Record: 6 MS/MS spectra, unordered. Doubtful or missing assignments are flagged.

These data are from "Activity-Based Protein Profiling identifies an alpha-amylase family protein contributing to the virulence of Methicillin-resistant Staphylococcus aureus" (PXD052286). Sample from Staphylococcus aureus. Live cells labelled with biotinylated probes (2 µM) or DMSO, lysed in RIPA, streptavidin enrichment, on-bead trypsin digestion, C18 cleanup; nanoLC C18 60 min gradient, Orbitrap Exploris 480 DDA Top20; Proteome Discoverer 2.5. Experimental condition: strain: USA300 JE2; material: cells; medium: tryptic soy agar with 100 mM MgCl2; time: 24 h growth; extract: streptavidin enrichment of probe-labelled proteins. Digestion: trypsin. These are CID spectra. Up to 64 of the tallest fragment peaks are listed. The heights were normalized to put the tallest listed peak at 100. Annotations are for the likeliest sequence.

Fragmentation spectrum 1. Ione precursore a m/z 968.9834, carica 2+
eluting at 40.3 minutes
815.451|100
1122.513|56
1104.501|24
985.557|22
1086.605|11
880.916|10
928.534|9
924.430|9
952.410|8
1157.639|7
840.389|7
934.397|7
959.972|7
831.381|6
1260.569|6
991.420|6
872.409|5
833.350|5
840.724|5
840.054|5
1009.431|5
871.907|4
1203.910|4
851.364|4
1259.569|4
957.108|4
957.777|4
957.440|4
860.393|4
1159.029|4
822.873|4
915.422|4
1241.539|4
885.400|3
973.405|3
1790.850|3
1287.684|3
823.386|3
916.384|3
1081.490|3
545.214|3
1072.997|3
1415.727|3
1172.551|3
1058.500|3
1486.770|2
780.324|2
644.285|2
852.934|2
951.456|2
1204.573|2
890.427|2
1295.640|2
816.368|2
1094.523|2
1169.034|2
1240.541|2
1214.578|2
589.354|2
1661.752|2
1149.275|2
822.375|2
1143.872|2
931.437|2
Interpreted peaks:
589.354 → y5
780.324 → b7
815.451 → y7
833.350 → b8-18
851.364 → b8
852.934 → y16^2+
928.534 → y8
934.397 → b9-18
952.410 → b9
959.972 → precursor-18^2+
985.557 → y9
991.420 → b10-18
1009.431 → b10
1086.605 → y10
1094.523 → a11
1104.501 → b11-18
1122.513 → b11
1157.639 → y11
1415.727 → y13
1486.770 → y14
1790.850 → b17
Candidates: {"TMAFAEEATGIPESELIK": "confident"}
Monoisotopic mass: 1935.9499 Da; Mass error: +1.2 ppm; Backbone bonds with an ion: 10 of 17; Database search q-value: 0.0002; Specificity: one end was not made by the enzyme

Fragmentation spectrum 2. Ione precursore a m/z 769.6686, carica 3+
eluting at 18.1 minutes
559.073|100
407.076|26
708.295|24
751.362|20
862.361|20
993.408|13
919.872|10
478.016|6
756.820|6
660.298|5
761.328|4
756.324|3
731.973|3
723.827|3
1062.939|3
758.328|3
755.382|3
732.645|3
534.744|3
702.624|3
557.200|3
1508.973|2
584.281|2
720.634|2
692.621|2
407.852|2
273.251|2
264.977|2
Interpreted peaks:
534.744 → y8^2+
584.281 → b5
708.295 → y17^3+
731.973 → y18^3+
756.324 → y12^2+
756.820 → y12^2+ 13C
862.361 → y14^2+
919.872 → y15^2+
993.408 → y16^2+
Candidates: {"IAHFDPDAENESDENRYER": "fairly confident"}
Monoisotopic mass: 2305.9836 Da; Mass error: +0.2 ppm; Backbone bonds with an ion: 7 of 18; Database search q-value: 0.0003; Specificity: one end was not made by the enzyme

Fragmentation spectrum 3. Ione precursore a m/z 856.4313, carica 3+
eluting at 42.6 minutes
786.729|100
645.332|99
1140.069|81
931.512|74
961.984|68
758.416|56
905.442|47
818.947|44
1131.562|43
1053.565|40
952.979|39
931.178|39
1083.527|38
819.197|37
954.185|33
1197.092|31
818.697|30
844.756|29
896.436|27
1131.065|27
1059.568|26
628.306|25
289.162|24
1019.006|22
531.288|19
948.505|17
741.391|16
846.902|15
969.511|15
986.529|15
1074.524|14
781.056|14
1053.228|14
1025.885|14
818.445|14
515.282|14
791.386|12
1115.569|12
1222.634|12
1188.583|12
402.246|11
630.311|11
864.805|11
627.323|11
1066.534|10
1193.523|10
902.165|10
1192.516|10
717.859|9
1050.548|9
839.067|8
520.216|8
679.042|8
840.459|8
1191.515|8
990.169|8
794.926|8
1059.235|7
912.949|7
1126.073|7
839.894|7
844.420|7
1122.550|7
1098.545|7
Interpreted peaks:
289.162 → y2
402.246 → y3
531.288 → y4
627.323 → y5-18
628.306 → y5-17
645.332 → y5
717.859 → b13-18^2+
741.391 → y6-17
758.416 → y6
791.386 → b14^2+
840.459 → y7-17
846.902 → b15-18^2+
896.436 → b16-18^2+
905.442 → b16^2+
952.979 → b17-18^2+
961.984 → b17^2+
986.529 → y8
1019.006 → b18^2+
1050.548 → b9
1074.524 → b19-18^2+
1083.527 → b19^2+
1098.545 → y9-17
1115.569 → y9
1131.065 → b20-18^2+
1131.562 → b20-17^2+
1140.069 → b20^2+
1188.583 → b21-17^2+
1197.092 → b21^2+
1222.634 → b11
Candidates: {"ISEIVHLEETATEEEVLNELNR": "fairly confident"}
Monoisotopic mass: 2566.2762 Da; Mass error: -1.6 ppm; Backbone bonds with an ion: 10 of 21; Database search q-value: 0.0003; Specificity: one end was not made by the enzyme

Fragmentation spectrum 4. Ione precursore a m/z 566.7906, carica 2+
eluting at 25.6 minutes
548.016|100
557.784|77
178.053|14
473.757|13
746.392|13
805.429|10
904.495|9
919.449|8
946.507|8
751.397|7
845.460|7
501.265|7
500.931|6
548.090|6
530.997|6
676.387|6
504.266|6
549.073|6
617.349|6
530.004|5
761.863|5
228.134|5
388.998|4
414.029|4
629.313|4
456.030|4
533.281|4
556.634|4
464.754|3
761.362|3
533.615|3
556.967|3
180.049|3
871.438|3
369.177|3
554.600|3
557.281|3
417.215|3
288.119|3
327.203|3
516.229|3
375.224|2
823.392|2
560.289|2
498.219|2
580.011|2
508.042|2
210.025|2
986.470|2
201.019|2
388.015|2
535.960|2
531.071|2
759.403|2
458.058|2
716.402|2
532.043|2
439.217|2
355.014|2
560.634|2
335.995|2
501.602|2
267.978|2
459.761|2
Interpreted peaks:
288.119 → b3
369.177 → b4-18
375.224 → y3
464.754 → y8-18^2+
473.757 → y8^2+
498.219 → b5-18
504.266 → y4
516.229 → b5
557.784 → precursor-18^2+
617.349 → y5
629.313 → b6
746.392 → y6
845.460 → y7
871.438 → b8
946.507 → y8
986.470 → b9
Candidates: {"GETVEIEIDK": "confident"}
Monoisotopic mass: 1131.5659 Da; Mass error: +0.6 ppm; Backbone bonds with an ion: 8 of 9; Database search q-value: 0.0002; Specificity: one end was not made by the enzyme

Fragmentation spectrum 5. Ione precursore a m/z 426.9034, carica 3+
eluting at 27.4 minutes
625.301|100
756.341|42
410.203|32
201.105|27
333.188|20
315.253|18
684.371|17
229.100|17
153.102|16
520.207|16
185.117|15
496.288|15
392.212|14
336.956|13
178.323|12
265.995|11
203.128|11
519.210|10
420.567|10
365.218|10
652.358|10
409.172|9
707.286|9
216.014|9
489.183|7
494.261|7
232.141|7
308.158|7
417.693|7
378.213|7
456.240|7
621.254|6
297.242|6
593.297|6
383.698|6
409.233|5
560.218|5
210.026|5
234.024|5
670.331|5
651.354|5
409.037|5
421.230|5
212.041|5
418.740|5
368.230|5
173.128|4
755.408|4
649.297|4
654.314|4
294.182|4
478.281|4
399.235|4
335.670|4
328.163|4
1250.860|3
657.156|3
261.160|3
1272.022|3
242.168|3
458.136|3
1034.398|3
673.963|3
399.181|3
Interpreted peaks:
153.102 → b2-18
335.670 → b6^2+
368.230 → y3
383.698 → b7-17^2+
392.212 → b7^2+
421.230 → precursor-17^3+
456.240 → b8^2+
478.281 → y4-18
496.288 → y4
670.331 → b6
Candidates: {"GLHYQALQVLH": "doubtful"}

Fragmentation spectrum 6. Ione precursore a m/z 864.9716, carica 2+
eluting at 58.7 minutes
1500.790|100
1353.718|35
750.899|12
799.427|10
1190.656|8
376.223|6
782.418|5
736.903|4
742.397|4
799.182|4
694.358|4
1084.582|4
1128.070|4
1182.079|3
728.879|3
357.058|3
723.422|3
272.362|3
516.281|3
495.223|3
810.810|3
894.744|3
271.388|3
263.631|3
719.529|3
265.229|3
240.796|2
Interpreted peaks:
376.223 → y3
750.899 → b13^2+
782.418 → b7
799.427 → b14^2+
1084.582 → y9
1190.656 → b11
1353.718 → b12
1500.790 → b13
Candidates: {"LLDFGVHPPTIYFPL": "fairly confident"}
Monoisotopic mass: 1727.9287 Da; Mass error: -0.0 ppm; Backbone bonds with an ion: 6 of 14; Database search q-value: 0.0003; Specificity: one end was not made by the enzyme